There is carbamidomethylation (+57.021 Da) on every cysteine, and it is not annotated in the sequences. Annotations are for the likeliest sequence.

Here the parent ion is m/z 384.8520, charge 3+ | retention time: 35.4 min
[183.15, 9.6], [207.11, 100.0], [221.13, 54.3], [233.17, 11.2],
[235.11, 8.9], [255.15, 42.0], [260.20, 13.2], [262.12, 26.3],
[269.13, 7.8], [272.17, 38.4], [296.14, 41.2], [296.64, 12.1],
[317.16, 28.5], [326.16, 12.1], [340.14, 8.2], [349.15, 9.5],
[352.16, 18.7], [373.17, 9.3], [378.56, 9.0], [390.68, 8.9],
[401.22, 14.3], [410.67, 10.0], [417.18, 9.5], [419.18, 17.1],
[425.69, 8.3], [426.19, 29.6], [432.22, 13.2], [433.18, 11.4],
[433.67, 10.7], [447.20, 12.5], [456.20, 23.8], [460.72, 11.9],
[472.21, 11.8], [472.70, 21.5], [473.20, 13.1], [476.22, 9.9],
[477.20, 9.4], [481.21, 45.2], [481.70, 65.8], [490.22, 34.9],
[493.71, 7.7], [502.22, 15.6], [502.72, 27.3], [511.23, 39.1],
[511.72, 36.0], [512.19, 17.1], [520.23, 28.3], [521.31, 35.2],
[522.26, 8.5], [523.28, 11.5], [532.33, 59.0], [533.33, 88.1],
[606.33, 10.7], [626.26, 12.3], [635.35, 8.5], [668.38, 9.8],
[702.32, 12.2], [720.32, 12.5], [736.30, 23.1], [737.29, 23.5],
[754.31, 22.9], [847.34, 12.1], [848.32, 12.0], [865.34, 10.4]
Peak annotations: 390.68 [y6++], 401.22 [y3], 447.20 [y7-H2O++], 456.20 [y7++], 511.23 [y8-H2O++], 511.72 [y8-NH3++], 520.23 [y8++]
Best candidate: LQMELVPER plus a calcium ion in place of two protons (+37.947 Da), site not determined
ID confidence: 30%
Also possible: none in contention
Precursor neutral mass: 1151.534 Da

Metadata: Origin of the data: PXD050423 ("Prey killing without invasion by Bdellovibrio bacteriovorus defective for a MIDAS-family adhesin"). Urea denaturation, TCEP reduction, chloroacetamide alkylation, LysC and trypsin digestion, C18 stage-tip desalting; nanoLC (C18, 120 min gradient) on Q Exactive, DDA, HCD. The sample: organism: Escherichia coli prey with Bdellovibrio bacteriovorus predator; strain: B. bacteriovorus HD100 Δbd0875 on E. coli S17-1; material: empty bdelloplasts enriched by Percoll gradient; genotype: predator deletion of bd0875 (MIDAS adhesin). Cleaved with trypsin. Measured on Q Exactive (HCD).